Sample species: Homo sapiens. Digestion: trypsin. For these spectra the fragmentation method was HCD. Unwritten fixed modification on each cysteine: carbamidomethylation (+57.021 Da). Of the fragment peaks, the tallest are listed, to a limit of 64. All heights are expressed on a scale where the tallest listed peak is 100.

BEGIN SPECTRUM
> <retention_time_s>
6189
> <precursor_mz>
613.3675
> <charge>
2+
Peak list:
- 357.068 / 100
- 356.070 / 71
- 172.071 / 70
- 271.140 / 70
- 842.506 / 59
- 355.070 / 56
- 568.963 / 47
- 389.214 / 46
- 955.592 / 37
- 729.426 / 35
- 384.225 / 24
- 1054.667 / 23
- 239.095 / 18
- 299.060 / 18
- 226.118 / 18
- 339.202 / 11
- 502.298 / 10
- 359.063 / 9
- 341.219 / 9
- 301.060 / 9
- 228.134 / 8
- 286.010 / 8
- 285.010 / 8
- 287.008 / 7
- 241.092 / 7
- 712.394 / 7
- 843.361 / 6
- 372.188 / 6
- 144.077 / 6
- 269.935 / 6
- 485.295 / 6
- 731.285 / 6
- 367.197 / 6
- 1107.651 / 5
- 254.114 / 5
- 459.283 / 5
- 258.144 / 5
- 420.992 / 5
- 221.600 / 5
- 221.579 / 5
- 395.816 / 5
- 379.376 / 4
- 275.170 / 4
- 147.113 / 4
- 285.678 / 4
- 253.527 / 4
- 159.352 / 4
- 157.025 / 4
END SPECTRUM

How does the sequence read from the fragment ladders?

With m/z 613.3675 and charge 2+, the precursor has a neutral mass of 1224.720 Da.

The y series goes from the C-terminus, and its starting value is water plus a proton (19.018):
y1 147.113: +128.095 = K
y2 275.170: +128.057 = Q
y3 389.214: +114.044 = N
y4 502.298: +113.084 = L/I
y6 729.426: +227.128 = possibly A + R, or L/I + N, or Q + V (order not shown)
y7 842.506: +113.080 = L/I
y8 955.592: +113.086 = L/I
y9 1054.667: +99.075 = V
From the last y ion to the whole peptide (MH+): 171.06 = possibly G + N (order not shown)

Here is the b series, read from the N-terminus and starting from a proton (1.007):
b(n) 172.071: +171.064 = possibly G + N (order not shown)
b(n) 271.140: +99.069 = V
b(n) 384.225: +113.085 = L/I

From these steps alone: (171.064 Da)VLL(227.128 Da)LNQK. Mass does not tell L from I, so L stands for either.

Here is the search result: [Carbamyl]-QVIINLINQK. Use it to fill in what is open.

Gap 171.064 -> [Carbamyl]-Q (171.064)
Gap 227.128 -> NL (227.127)
Peptide mass: 1224.719 Da (calculated).

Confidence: 99%
Fragment assignments:
144.077	a1
147.113	y1
172.071	b1
228.134	int(IN)
254.114	b2-NH3
258.144	y2-NH3
271.140	b2
275.170	y2
341.219	int(IIN)
367.197	b3-NH3
372.188	y3-NH3
384.225	b3
389.214	y3
502.298	y4
712.394	y6-NH3
729.426	y6
842.506	y7
955.592	y8
1054.667	y9